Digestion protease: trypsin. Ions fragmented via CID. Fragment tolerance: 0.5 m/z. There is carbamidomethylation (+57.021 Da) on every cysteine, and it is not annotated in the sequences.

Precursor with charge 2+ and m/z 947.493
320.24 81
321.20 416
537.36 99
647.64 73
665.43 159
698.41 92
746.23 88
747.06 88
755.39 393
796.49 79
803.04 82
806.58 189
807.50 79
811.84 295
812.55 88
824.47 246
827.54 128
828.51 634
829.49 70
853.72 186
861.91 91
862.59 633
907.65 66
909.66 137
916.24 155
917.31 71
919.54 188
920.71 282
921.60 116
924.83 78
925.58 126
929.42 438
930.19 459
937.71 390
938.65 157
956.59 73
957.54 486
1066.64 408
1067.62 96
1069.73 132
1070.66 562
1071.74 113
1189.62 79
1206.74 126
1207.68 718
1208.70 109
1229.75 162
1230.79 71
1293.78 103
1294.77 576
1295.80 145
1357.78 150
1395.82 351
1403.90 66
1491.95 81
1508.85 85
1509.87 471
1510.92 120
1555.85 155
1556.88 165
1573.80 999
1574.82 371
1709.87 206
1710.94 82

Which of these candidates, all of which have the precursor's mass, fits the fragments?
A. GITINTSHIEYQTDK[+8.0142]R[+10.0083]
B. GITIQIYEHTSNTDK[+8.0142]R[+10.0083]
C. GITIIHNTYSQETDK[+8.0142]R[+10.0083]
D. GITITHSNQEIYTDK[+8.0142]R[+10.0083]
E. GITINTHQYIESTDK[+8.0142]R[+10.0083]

A, peptide GITINTSHIEYQTDK[+8.0142]R[+10.0083]. Matched b and y ions: 22 for A, 9 for B, 10 for C, 11 for D and 13 for E.

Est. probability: 0.99
What each peak is: 1573.80 b(14), 1207.68 y(9), 828.51 y(6), 862.59 y(14)(2+), 1294.77 y(10), 1070.66 y(8), 957.54 y(7), 1509.87 y(12), 321.20 y(2), 1066.64 b(10), 755.39 y(12)(2+), 937.71 b(9), 1574.82 b(14)+i, 1395.82 y(11), 824.47 b(8), 1709.87 b(15), 806.58 b(8)-18, 919.54 b(9)-18, 853.72 y(14)-18(2+), 1556.88 b(14)-17, 1229.75 b(11), 665.43 y(5), 1555.85 b(14)-18, 1357.78 b(12), 1295.80 y(10)+i, 1510.92 y(12)+i, 1071.74 y(8)+i, 1208.70 y(9)+i, 537.36 y(4), 1067.62 b(10)+i, 698.41 y(11)(2+), 1710.94 b(15)+i, 803.04 y(13)-18(2+), 796.49 a(8), 1189.62 y(9)-18, 1230.79 b(11)+i, 829.49 y(6)+i